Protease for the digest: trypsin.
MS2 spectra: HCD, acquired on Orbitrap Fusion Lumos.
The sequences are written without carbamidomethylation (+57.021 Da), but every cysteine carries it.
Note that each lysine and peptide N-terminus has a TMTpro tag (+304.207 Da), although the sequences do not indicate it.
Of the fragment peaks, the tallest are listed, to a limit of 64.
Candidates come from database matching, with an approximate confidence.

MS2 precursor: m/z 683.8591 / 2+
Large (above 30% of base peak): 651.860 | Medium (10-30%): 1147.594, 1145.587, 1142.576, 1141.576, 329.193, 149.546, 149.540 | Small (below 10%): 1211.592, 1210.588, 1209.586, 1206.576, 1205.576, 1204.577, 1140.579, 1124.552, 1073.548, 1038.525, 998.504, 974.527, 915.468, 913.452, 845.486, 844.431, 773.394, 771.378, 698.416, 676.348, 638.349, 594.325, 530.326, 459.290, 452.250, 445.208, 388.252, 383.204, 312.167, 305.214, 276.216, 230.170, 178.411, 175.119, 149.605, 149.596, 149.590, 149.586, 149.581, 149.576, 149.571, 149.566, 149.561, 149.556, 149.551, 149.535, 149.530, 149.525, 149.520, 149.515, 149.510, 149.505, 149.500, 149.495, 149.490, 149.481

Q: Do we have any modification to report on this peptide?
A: Yes: oxidation on M1.

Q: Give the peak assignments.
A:
| m/z | ion |
|---|---|
| 175.119 | y1 +R |
| 329.193 | y3 +PG |
| 676.348 | y6 +AFE |
| 773.394 | y7 +P |
| 844.431 | y8 +A |
| 915.468 | y9 +A |
| 452.250 | b1 +M(ox) |
| 594.325 | b3 +AA |
| 1038.525 | b7 |
| 312.167 | y3-NH3 |
| 459.290 | b2-CH4SO |
| 530.326 | b3-CH4SO |
| 698.416 | b5-CH4SO |
| 845.486 | b6-CH4SO |
| 974.527 | b7-CH4SO |
| 651.860 | precursor-CH4SO^2 |
| 305.214 | whole tag |

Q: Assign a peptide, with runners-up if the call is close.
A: {"M(ox)AAPAFEPGR": "99%"}

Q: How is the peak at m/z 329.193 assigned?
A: At m/z 329.193: y3, corresponding to the last 3 residues (PGR), charge 1+.

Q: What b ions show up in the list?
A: b1, b3 and b7.

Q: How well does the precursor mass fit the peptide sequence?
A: Calculation gives m/z 683.8591, hence an error of +0.1 ppm.